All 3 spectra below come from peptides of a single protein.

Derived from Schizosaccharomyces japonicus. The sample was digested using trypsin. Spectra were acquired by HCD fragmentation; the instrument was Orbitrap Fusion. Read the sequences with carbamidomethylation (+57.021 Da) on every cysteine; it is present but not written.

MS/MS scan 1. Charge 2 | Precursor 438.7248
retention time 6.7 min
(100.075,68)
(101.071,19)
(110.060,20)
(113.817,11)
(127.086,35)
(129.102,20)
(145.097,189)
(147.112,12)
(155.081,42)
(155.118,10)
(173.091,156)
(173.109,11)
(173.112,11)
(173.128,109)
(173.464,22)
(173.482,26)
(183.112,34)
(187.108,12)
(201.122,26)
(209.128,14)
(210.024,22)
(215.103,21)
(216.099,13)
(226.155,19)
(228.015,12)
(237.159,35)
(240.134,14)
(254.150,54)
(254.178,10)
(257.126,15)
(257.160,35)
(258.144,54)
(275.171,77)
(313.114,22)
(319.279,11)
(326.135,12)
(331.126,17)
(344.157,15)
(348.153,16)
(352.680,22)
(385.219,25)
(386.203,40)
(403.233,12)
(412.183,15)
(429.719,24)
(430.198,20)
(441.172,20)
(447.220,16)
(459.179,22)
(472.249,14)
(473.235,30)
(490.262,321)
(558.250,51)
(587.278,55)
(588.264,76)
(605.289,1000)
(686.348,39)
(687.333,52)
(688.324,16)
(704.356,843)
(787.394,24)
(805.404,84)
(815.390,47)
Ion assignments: 147.112 [y1 +K], 275.171 [y2 +Q], 403.233 [y3 +Q], 490.262 [y4 +S], 605.289 [y5 +D], 704.356 [y6 +V], 352.680 [y6 2+], 805.404 [y7 +T], 173.091 [b2 +AT], 129.102 [y1-H2O], 257.160 [y2-H2O], 258.144 [y2-NH3], 385.219 [y3-H2O], 386.203 [y3-NH3], 472.249 [y4-H2O], 473.235 [y4-NH3], 587.278 [y5-H2O], 588.264 [y5-NH3], 686.348 [y6-H2O], 687.333 [y6-NH3], 787.394 [y7-H2O], 155.081 [b2-H2O], 254.150 [b3-H2O], 145.097 [a2], 429.719 [parent-H2O 2+], 173.128 [internal TV-CO], 183.112 [internal TV-H2O], 187.108 [internal VD-CO], 201.122 [internal TV], 215.103 [internal VD], 216.099 [internal SQ], 257.126 [internal QQ], 313.114 [internal DSQ-H2O], 331.126 [internal DSQ], 344.157 [internal SQQ], 101.071 [immonium Q]
Possible identities:
#1 ATVDSQQK, probability 0.99

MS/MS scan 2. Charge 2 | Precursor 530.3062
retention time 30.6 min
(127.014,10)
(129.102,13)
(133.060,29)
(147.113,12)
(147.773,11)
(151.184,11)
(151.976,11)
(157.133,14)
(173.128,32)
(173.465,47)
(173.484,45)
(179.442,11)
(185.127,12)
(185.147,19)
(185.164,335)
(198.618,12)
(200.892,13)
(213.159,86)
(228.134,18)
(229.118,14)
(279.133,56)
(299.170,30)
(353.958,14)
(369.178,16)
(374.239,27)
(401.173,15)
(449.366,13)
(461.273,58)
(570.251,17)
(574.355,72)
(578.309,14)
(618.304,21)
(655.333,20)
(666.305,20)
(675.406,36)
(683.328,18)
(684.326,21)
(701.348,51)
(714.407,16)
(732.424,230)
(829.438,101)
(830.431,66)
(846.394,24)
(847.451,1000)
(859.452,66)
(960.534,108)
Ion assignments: 147.113 [y1 +K], 374.239 [y3 +NI], 461.273 [y4 +S], 574.355 [y5 +L], 675.406 [y6 +T], 732.424 [y7 +G], 847.451 [y8 +D], 960.534 [y9 +I], 213.159 [b2 +VI], 129.102 [y1-H2O], 714.407 [y7-H2O], 829.438 [y8-H2O], 830.431 [y8-NH3], 185.164 [a2], 228.134 [internal NI], 229.118 [internal ID]
Possible identities:
#1 VIDGTLSNIK, probability 0.99

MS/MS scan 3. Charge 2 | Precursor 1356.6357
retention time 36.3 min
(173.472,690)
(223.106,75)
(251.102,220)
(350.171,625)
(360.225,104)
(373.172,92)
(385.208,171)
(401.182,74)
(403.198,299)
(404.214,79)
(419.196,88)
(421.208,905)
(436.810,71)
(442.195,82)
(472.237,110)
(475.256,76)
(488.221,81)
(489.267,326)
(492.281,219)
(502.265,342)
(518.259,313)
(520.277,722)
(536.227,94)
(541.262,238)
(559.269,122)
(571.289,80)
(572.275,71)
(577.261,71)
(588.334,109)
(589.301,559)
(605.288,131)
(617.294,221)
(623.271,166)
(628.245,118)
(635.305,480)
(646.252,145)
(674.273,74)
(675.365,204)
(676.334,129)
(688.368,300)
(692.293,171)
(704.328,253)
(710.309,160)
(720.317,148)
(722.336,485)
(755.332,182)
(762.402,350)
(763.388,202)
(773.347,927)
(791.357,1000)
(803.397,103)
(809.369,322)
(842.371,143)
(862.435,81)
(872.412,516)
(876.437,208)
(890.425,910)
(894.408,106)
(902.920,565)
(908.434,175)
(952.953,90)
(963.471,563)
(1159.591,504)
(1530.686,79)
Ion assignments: 360.225 [y3 +NVK], 489.267 [y4 +E], 588.334 [y5 +V], 675.365 [y6 +S], 762.402 [y7 +S], 876.437 [y8 +N], 963.471 [y9 +S], 1159.591 [y11 +PV], 902.920 [y17 2+], 251.102 [b2 +SY], 350.171 [b3 +V], 421.208 [b4 +A], 520.277 [b5 +V], 635.305 [b6 +D], 722.336 [b7 +S], 809.369 [b8 +S], 908.434 [b9 +V], 472.237 [y4-NH3], 894.408 [y17-NH3 2+], 403.198 [b4-H2O], 502.265 [b5-H2O], 617.294 [b6-H2O], 704.328 [b7-H2O], 791.357 [b8-H2O], 890.425 [b9-H2O], 223.106 [a2], 492.281 [a5], 373.172 [internal AVDS], 385.208 [internal VAVD], 646.252 [internal PEGTTC]
Possible identities:
#1 SYVAVDSSVPEGTTCPVSNSSVENVK, probability 0.99

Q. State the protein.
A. Reticulon-like protein (rtn1, B6JZ25).

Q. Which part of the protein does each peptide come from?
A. SYVAVDSSVPEGTTCPVSNSSVENVK (109-134), ATVDSQQK (179-186), VIDGTLSNIK (380-389).

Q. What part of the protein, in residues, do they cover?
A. Sequence coverage: 44/425 residues, 10%.